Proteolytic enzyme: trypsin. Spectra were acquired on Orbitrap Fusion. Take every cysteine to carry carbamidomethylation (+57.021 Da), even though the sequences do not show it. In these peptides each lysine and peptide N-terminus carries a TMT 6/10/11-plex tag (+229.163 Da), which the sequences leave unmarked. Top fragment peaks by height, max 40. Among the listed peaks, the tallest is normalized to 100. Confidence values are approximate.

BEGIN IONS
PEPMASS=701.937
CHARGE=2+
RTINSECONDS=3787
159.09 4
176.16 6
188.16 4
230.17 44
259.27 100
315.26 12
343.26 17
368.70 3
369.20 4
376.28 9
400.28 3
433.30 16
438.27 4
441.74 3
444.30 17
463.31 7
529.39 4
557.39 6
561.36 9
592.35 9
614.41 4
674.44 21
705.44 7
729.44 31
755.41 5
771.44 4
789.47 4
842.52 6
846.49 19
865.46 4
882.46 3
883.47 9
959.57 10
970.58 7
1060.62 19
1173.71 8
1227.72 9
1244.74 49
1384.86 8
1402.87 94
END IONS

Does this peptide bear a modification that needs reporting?
No, none to report.

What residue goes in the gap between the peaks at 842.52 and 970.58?
They sit 128.06 apart, and that matches glutamine (Q) (residue mass 128.06).

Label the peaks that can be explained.
m/z 376.28: y1+ +K
m/z 433.30: y2+ +G
m/z 561.36: y3+ +Q
m/z 674.44: y4+ +L
m/z 789.47: y5+ +D
m/z 846.49: y6+ +G
m/z 959.57: y7+ +I
m/z 1060.62: y8+ +T
m/z 343.26: b1+ +L
m/z 444.30: b2+ +T
m/z 557.39: b3+ +I
m/z 614.41: b4+ +G
m/z 729.44: b5+ +D
m/z 842.52: b6+ +L
m/z 970.58: b7+ +Q
m/z 315.26: a1+
m/z 529.39: a3+
m/z 1402.87: parent+
m/z 230.17: tag ion

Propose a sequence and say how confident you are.
LTIGDLQGK
Probability: 99%
Alternatives: none